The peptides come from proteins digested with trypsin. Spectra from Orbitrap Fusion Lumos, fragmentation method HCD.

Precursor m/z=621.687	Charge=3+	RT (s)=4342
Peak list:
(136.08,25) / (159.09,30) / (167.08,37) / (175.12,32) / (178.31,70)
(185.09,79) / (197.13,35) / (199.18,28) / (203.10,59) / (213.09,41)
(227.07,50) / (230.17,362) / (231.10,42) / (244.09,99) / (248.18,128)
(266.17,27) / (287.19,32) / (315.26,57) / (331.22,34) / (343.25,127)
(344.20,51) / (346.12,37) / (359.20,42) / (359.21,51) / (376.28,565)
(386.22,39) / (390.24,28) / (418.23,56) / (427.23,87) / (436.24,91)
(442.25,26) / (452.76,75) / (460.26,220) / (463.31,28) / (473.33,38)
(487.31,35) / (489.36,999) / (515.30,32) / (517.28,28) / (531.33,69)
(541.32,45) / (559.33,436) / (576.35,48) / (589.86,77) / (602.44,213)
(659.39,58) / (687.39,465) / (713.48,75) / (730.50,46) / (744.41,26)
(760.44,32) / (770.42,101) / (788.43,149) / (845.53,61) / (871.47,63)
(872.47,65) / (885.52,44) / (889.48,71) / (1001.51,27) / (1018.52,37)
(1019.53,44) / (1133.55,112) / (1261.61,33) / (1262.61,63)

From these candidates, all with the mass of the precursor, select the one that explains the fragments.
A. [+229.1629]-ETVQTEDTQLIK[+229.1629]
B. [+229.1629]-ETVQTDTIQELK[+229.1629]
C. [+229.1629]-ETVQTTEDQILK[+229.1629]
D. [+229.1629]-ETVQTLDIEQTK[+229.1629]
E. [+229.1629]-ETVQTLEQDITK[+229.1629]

Candidate C: [+229.1629]-ETVQTTEDQILK[+229.1629]. Matches among the b and y ions: 11 for A, 7 for B, 14 for C, 6 for D and 6 for E.

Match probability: 99%
Ion assignments:
185.09,internal TT-H2O
203.10,internal TT
213.09,internal TE-H2O
230.17,intact tag
231.10,internal TE
244.09,internal DQ
331.22,a1
346.12,internal TED
359.21,b1
376.28,y1
442.25,b2-H2O
460.26,b2
489.36,y2
531.33,a3
541.32,b3-H2O
559.33,b3
602.44,y3
659.39,a4
687.39,b4
713.48,y4-NH3
730.50,y4
744.41,y11-NH3++
760.44,a5
770.42,b5-H2O
788.43,b5
845.53,y5
871.47,b6-H2O
872.47,b6-H2O isotope
889.48,b6
1018.52,b7
1019.53,b7 isotope
1133.55,b8
1261.61,b9